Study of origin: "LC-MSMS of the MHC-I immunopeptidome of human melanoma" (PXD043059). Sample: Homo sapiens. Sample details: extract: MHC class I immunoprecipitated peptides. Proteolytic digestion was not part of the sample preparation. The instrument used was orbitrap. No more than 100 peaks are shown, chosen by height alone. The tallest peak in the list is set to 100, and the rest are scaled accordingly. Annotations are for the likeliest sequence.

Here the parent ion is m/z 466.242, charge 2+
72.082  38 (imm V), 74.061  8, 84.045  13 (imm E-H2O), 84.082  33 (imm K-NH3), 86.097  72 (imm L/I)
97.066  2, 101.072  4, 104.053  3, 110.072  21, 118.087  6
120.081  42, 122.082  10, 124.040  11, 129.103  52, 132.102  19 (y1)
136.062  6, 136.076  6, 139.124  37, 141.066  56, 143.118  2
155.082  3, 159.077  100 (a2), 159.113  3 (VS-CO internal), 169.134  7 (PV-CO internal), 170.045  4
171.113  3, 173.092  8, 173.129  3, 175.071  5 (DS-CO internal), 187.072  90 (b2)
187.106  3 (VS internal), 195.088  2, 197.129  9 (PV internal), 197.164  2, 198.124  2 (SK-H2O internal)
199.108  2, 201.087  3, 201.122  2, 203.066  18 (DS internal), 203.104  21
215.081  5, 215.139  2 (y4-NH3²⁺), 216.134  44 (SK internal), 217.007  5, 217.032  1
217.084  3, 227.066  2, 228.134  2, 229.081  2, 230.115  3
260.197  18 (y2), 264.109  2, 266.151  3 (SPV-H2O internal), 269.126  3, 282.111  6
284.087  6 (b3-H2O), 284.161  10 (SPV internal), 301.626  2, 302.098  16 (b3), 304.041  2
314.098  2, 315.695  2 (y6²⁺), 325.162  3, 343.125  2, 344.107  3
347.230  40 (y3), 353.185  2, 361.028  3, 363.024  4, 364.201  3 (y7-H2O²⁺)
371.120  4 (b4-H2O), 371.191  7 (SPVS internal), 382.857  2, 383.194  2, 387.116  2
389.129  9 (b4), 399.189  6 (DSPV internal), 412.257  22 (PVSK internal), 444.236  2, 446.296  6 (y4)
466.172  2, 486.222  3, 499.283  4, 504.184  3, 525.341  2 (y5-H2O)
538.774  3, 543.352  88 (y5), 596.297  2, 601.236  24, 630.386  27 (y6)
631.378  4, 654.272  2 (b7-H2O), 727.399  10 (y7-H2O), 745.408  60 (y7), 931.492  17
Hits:
1. GEDSPVSKL (prob. 99%)
PTMs: none; Calculated monoisotopic mass: 930.4658 Da; Share of listed intensity explained: 64%; Bonds covered: 7 of 8; From protein: Aminopeptidase RNPEPL1 (RNPEPL1, Q9HAU8); Neutral mass: 930.469 Da; Residues whose order the peaks leave open: G1-E2